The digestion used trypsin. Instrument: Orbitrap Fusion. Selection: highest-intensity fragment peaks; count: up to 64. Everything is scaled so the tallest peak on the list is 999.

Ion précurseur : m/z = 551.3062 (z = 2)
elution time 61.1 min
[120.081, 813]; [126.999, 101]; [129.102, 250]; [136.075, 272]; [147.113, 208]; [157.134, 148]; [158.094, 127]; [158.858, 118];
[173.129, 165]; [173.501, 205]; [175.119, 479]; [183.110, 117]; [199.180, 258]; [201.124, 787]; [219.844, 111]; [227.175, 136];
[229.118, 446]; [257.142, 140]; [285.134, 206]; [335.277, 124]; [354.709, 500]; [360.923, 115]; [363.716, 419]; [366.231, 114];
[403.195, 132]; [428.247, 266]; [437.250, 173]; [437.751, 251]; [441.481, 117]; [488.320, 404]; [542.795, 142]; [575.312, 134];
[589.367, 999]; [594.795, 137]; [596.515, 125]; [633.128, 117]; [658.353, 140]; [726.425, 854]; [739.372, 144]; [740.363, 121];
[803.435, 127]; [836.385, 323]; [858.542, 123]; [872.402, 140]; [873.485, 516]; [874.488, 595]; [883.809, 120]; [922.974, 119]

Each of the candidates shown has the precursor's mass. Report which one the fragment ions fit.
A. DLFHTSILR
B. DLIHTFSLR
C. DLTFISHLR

A, that is, DLFHTSILR.

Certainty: 99%
Assignments: 120.081 = imm. F; 158.094 = y1-NH3; 175.119 = y1; 199.180 = int(IL-CO); 201.124 = a2; 227.175 = int(IL); 229.118 = b2; 285.134 = int(FH); 354.709 = y6-H2O(2+); 363.716 = y6(2+); 428.247 = y7-H2O(2+); 437.250 = y7(2+); 488.320 = y4; 542.795 = precursor-NH3(2+); 589.367 = y5; 726.425 = y6; 873.485 = y7